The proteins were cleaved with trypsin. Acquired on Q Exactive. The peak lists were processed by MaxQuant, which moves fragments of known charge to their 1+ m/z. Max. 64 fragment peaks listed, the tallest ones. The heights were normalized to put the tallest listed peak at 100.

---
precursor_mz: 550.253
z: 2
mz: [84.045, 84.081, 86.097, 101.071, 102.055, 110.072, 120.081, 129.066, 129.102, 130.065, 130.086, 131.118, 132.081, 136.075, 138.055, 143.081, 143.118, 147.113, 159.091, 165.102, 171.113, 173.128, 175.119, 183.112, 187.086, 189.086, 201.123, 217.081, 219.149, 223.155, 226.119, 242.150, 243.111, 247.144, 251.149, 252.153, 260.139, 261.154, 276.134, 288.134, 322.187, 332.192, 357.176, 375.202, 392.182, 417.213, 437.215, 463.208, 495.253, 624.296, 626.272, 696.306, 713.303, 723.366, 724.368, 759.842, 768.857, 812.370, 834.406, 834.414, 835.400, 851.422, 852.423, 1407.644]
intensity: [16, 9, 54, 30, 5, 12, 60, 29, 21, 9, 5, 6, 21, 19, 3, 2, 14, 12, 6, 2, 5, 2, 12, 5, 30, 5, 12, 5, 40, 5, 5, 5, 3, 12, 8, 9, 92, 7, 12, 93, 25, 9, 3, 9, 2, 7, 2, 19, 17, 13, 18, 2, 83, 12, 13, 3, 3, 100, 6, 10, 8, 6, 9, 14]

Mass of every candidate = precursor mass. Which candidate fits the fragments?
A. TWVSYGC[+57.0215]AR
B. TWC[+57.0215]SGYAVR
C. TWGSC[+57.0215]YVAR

Option A: TWVSYGC[+57.0215]AR. Matching the b and y ions to the spectrum gives 6 for A, 3 for B and 3 for C.

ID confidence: near certain, 99%
Assignments: 175.119 [y1]; 463.208 [y4]; 626.272 [y5]; 713.303 [y6]; 812.370 [y7]; 288.134 [b2]; 260.139 [a2]; 136.075 [Y immonium]; 159.091 [W immonium]